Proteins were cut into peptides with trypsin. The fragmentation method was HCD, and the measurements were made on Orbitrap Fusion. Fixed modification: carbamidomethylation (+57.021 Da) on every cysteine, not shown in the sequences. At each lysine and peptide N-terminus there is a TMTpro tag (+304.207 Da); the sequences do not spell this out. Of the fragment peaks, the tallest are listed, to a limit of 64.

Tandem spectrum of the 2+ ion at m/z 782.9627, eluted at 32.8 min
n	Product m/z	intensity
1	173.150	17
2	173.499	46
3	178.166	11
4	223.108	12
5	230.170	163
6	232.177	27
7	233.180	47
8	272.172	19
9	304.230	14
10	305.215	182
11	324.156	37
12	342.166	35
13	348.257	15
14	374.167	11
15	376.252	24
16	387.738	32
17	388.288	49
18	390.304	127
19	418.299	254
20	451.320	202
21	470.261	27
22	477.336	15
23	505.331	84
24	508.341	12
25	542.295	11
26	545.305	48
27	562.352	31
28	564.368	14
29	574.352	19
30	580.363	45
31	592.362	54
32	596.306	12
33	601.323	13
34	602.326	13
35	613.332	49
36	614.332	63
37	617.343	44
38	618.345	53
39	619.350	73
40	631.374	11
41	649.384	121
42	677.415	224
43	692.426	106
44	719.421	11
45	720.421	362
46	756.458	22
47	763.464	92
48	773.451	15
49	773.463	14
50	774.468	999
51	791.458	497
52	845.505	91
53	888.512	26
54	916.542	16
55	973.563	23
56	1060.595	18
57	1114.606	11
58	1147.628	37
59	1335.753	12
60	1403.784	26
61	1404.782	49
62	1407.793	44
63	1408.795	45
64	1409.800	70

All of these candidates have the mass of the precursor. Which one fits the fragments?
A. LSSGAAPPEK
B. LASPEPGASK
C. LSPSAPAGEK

A: LSSGAAPPEK. Ion types: b and y; matched: 17 for A, 5 for B and 7 for C.

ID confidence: very strong
Interpreted peaks: 451.320 y1, 580.363 y2, 677.415 y3, 774.468 y4, 845.505 y5, 916.542 y6, 973.563 y7, 1060.595 y8, 1147.628 y9, 418.299 b1, 505.331 b2, 592.362 b3, 649.384 b4, 720.421 b5, 791.458 b6, 888.512 b7, 1114.606 b9, 562.352 y2-H2O, 756.458 y4-H2O, 574.352 b3-H2O, 631.374 b4-H2O, 773.451 b6-H2O, 390.304 a1, 477.336 a2, 564.368 a3, 692.426 a5, 763.464 a6, 324.156 int PPE, 305.215 cleaved tag